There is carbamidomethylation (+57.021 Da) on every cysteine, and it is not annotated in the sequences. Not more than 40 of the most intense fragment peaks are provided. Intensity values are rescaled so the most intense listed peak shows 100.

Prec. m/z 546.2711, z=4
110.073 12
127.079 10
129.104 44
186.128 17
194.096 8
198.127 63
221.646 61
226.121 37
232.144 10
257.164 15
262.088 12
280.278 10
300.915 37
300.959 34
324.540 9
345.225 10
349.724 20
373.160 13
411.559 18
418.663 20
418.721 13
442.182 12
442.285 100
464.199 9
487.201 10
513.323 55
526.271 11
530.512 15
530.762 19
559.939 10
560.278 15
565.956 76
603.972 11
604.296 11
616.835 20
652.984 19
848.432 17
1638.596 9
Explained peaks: 232.144 is y2, 442.285 is y4, 221.646 is y4^2, 513.323 is y5, 257.164 is y5^2, 349.724 is y7^2, 616.835 is y13^2, 411.559 is y13^3, 848.432 is y17^2, 565.956 is y17^3, 603.972 is y18^3, 652.984 is y19^3, 226.121 is b3, 373.160 is b4, 487.201 is b5, 198.127 is a3, 186.128 is int. GK, 262.088 is int. M[Oxidation]N, 110.073 is imm. H
Candidate sequences:
1. GS[Dehydrated]VM[Oxidation]NPNDHPHGGGEGKAPIGR [35%]

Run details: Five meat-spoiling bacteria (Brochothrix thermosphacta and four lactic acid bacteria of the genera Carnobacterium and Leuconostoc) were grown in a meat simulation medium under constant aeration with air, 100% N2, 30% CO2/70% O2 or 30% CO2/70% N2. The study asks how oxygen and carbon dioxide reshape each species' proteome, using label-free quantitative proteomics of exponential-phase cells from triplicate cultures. Conditions of this sample: material: bacterial cells; medium: meat simulation medium; time: exponential growth phase. Proteins were proteolysed with trypsin. Recorded with HCD fragmentation (instrument: Q Exactive HF-X).